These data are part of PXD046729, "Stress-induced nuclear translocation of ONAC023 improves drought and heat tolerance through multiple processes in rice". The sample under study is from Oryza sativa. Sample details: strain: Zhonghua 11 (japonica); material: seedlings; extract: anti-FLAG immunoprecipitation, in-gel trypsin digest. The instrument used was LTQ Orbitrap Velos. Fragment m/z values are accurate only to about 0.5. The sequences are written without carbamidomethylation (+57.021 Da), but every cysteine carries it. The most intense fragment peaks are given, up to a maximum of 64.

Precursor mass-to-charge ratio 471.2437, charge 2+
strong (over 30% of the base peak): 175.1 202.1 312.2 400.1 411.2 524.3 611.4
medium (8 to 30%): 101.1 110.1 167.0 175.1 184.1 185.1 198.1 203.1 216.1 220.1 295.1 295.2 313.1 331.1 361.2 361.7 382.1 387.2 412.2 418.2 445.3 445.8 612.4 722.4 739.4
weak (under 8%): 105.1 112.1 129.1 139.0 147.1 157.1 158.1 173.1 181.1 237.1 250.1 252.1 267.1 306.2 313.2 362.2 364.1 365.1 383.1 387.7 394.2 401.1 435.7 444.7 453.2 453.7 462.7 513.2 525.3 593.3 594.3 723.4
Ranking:
1. MAKLS(+79.97)RR, probability 95%
PTMs: phosphorylation on S5; Calculated monoisotopic mass: 940.4678 Da; Precursor error: +5.4 ppm; Intensity explained: 27%; Bond coverage: 2 of 6; Observed mass: 940.473 Da; Residues the ladder does not order: M1-A2, L4-R7
Peaks accounted for:
y1-H2O+: 157.1
y1+ or a2+: 175.1
b2-H2O+: 185.1
b3+ or y2+: 331.1
y3-H3PO4+: 400.1
y3-H3PO4+ 13C: 401.1
y4+: 611.4
y4+ 13C: 612.4
y5-NH3+: 722.4
y5-NH3+ 13C: 723.4
y5+: 739.4